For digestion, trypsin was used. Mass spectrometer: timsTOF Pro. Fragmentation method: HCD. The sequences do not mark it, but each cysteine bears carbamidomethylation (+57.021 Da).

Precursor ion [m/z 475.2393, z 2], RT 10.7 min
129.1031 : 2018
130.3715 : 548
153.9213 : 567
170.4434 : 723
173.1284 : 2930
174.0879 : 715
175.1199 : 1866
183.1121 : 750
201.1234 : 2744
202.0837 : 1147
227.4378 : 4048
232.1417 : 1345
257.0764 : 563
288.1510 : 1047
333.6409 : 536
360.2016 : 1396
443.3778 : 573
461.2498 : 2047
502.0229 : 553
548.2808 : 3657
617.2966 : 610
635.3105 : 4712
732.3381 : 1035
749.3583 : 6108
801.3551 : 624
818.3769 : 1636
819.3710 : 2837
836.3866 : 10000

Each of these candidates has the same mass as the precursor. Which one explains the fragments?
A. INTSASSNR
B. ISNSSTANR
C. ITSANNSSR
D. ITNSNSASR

It is B, ISNSSTANR.

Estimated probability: 99%
Matched peaks: y8+ 836.3866; y7+ 749.3583; y6+ 635.3105; y5+ 548.2808; a2+ 173.1284; y8-NH3+ 819.3710; b2+ 201.1234; y4+ 461.2498; y1+ 175.1199; y8-H2O+ 818.3769; y3+ 360.2016; internal-SN 202.0837; y7-NH3+ 732.3381; b2-H2O+ 183.1121; internal-SN-CO 174.0879; y6-H2O+ 617.2966